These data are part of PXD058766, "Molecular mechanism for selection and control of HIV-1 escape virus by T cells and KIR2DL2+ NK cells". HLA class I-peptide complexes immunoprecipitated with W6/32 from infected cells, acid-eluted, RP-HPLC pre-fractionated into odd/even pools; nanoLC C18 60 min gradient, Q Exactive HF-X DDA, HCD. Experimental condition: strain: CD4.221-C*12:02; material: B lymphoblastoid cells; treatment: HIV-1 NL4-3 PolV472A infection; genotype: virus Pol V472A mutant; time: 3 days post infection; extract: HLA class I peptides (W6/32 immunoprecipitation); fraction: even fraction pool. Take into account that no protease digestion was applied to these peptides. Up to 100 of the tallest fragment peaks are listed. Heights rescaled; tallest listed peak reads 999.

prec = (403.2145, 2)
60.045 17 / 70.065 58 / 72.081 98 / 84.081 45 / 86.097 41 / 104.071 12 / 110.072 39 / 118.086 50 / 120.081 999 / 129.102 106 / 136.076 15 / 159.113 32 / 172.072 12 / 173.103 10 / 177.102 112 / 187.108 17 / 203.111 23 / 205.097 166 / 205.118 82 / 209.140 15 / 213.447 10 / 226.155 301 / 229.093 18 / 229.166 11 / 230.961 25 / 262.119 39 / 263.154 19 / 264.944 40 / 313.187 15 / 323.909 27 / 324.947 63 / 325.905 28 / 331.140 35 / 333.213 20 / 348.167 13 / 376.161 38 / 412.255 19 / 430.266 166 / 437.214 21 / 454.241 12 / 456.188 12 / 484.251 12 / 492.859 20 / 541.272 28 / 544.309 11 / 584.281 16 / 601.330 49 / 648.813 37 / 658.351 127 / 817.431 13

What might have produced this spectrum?
FGGNPKSV
Probability correct: 0.99

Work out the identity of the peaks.
imm(S) 60.045, imm(P) 70.065, imm(V) 72.081, imm(K-NH3) 84.081, y1 118.086, imm(F) 120.081, internal GN 172.072, a2 177.102, y2-H2O 187.108, b2 205.097, y2 205.118, internal PK 226.155, internal GGN 229.093, b3 262.119, internal PKS 313.187, y3 333.213, a4 348.167, b4 376.161, y4-H2O 412.255, y4 430.266, b5-NH3 456.188, y5 544.309, b6-NH3 584.281, y6 601.330, y7 658.351

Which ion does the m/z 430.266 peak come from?
At m/z 430.266 the ion is y4, which denotes the last 4 residues (PKSV), charge 1+.

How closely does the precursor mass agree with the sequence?
Calculation gives m/z 403.2138, hence an error of +1.8 ppm.